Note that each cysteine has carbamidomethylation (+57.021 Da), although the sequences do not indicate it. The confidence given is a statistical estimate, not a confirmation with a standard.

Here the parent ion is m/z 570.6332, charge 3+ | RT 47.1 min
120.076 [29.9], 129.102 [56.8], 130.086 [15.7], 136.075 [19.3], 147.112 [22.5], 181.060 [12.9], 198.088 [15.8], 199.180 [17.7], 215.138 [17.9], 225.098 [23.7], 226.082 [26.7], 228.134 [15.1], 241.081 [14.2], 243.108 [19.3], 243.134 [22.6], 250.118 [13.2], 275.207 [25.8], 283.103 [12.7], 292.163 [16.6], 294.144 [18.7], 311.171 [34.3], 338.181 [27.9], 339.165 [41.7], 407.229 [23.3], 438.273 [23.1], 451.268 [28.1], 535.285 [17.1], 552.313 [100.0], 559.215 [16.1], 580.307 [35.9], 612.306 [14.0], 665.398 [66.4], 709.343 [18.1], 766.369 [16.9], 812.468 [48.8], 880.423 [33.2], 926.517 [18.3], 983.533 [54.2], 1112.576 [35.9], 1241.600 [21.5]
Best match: QNLLEEGNFINYKK, probability 99%
Modifications: none; Chemical formula: C77H120N20O24; Calculated mass: 1708.8784 Da; Precursor error: -0.4 ppm; Explained intensity: 81%; Precursor neutral mass: 1708.878 Da
Peak assignments:
y4	552.313
y5	665.398
y1-H2O	129.102
y8	983.533
y6	812.468
b3-NH3	339.165
y9	1112.576
b5-H2O	580.307
b8-H2O	880.423
b4-H2O	451.268
b3-H2O	338.181
b2-NH3	226.082
y2	275.207
b2-H2O	225.098
y3	438.273
internal-LE	243.134
y1	147.112
y10	1241.600
b2	243.108
Imm-Y	136.075
y7	926.517
b6-H2O	709.343
internal-LE-CO	215.138
y4-NH3	535.285
b7-H2O	766.369
internal-YK	292.163
y1-NH3	130.086
internal-NL	228.134
y10-H2O^2	612.306

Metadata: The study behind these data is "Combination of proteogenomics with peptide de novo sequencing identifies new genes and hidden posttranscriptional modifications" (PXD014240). organism=Sordaria macrospora. Recorded for this sample: strain: R19027 (wild type); genotype: wild type; genome: PRJNA391581; material: mycelium; time: 7 days; medium: BMM liquid medium; method: trypsin digestion, pH 8. Protein cleavage by trypsin.